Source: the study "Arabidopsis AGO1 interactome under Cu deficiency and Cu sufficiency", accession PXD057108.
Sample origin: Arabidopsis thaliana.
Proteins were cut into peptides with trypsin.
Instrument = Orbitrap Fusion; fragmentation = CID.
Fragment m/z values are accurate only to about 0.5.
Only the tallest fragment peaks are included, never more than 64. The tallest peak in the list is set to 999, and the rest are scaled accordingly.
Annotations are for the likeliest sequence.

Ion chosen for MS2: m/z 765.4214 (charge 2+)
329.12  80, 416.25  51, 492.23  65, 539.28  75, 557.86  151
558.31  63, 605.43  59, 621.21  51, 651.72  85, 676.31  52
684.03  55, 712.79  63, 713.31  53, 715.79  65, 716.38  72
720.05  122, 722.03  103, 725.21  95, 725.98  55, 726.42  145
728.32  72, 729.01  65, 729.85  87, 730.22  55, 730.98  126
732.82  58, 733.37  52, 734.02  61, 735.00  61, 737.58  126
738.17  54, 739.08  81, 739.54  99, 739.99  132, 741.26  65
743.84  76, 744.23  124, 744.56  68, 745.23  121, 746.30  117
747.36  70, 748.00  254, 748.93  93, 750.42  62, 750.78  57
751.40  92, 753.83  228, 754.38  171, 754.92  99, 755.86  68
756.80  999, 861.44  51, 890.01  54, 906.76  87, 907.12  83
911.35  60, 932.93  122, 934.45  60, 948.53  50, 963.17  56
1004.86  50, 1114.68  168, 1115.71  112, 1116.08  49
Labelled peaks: 492.23 -> y4 | 605.43 -> y5 | 676.31 -> y6 | 1114.68 -> y10 | 557.86 -> y10++ | 416.25 -> b4 | 329.12 -> y3 or b3 | 756.80 -> p-H2O++ | 1115.71 -> y10 13C
Candidates:
1. QSLSPLEVALYGPR (high)
Formula: C69H112N18O21
Precursor error: +2.2 ppm
Matched intensity: 27%
Bonds covered: 4 of 13
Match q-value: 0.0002
Neutral mass: 1528.828 Da
Order not fixed by the main ion series: Q1-S4, P5-V8, Y11-R14